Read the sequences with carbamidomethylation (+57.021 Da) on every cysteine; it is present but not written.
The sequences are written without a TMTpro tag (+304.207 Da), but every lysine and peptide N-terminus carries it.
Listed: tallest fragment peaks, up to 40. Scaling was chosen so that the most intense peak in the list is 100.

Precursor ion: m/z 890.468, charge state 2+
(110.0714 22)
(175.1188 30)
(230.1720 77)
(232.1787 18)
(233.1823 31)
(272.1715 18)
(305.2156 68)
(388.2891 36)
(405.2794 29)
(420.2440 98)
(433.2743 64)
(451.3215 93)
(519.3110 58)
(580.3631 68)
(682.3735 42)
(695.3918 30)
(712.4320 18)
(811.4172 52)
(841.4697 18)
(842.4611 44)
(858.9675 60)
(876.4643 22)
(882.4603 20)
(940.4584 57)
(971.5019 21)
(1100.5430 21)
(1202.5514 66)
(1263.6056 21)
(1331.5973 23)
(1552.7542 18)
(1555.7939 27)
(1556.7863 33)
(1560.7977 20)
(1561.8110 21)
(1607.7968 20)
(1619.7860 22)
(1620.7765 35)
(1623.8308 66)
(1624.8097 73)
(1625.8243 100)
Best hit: QMM(ox)IDEFNK (0.65); QM(ox)MIDEFNK (0.35)
The peaks do not settle the modification site.
Protein's organism: Homo sapiens
Measured neutral mass: 1778.921 Da
Fragment annotation for the first candidate: 305.2156 tag ion, 405.2794 a1+, 433.2743 b1+, 451.3215 y1+, 695.3918 y3-NH3+, 712.4320 y3+, 841.4697 y4+

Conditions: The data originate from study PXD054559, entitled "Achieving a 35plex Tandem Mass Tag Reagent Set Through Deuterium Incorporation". Species sampled: Homo sapiens. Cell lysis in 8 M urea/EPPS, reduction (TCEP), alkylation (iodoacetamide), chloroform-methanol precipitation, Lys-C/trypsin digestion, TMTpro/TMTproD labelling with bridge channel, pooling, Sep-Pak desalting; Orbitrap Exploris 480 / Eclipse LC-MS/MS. Sample details: material: cells. Digestion enzyme: trypsin. Note that fragmentation was by HCD.